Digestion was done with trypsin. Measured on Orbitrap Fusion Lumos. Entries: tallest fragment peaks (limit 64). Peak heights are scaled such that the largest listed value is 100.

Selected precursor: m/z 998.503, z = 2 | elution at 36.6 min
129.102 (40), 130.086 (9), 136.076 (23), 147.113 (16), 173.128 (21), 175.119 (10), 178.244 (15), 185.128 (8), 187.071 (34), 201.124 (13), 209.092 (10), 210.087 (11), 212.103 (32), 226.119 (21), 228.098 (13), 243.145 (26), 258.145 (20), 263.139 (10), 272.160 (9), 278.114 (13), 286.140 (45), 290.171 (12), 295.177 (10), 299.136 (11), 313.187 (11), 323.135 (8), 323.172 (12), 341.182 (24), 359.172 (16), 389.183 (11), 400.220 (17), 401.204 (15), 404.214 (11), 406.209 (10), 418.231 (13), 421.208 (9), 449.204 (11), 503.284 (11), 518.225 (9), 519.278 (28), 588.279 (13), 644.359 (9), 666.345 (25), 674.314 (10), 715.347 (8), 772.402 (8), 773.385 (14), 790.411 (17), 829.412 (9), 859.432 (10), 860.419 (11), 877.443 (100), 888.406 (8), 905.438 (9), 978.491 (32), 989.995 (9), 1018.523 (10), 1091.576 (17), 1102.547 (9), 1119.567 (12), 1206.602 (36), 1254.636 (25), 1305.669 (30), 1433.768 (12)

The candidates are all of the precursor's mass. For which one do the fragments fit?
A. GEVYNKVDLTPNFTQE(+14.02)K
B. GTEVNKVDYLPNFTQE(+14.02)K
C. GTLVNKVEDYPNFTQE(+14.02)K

The peptide is GEVYNKVDLTPNFTQE(+14.02)K (A).

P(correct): 90%
Peak labels: 129.102 (y1-H2O+), 130.086 (y1-NH3+), 136.076 (imm Y), 147.113 (y1+), 187.071 (b2+), 212.103 (internal-PN), 243.145 (internal-NK), 258.145 (a3+), 263.139 (internal-VY), 272.160 (y2-H2O+), 278.114 (internal-YN), 286.140 (b3+), 290.171 (y2+), 359.172 (internal-PNF), 400.220 (y3-H2O+), 401.204 (y3-NH3+), 406.209 (internal-YNK), 418.231 (y3+), 421.208 (a4+), 449.204 (b4+), 519.278 (y4+), 588.279 (internal-PNFTQ), 666.345 (y5+), 674.314 (b6-NH3+), 772.402 (b7-H2O+), 773.385 (b7-NH3+), 790.411 (b7+), 859.432 (y7-H2O+), 860.419 (y7-NH3+), 877.443 (y7+), 888.406 (b8-NH3+), 905.438 (b8+), 978.491 (y8+), 989.995 (precursor-NH3++), 1018.523 (b9+), 1091.576 (y9+), 1102.547 (b10-NH3+), 1119.567 (b10+), 1206.602 (y10+), 1305.669 (y11+), 1433.768 (y12+)